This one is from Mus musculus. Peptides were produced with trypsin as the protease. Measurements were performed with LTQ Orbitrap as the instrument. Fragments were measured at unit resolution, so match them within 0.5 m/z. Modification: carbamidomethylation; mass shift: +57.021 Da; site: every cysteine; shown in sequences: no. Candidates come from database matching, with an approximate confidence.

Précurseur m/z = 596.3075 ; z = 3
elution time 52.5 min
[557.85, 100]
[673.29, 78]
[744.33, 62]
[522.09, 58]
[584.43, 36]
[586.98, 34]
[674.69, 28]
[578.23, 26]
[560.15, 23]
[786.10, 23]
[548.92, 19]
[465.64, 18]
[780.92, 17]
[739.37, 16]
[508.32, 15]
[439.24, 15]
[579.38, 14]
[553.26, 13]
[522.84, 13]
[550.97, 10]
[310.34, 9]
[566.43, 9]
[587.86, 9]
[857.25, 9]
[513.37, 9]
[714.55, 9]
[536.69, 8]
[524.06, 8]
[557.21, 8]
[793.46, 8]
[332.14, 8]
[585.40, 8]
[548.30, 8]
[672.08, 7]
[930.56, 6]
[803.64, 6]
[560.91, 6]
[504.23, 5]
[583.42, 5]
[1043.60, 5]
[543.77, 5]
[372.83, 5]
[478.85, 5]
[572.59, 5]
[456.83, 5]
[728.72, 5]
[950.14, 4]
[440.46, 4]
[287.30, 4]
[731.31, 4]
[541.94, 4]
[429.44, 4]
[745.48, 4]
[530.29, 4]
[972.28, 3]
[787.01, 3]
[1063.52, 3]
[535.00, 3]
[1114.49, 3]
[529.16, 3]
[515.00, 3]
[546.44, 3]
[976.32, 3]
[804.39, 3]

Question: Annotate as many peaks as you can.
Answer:
ion	m/z
y2	310.34
y7(2+)	429.44
y3	439.24
b8(2+)	465.64
b9-H2O(2+)	513.37
b9(2+)	522.09
b10-H2O(2+)	548.92
b10(2+)	557.85
b11-H2O(2+)	584.43
y5	673.29
b12(2+)	674.69
b13(2+)	739.37
y6	744.33
y6 13C	745.48
b8	930.56
b9	1043.60
b10	1114.49

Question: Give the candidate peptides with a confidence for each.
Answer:
1. K[Label:13C(6)]HEAIETDIAAYEER[Label:13C(6)] (prob. 0.99)

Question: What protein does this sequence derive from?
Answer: Spectrin beta chain, non-erythrocytic 1 (Sptbn1, Q62261), residues 463 to 477.

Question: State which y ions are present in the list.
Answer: y2, y3, y5, y6 and y7.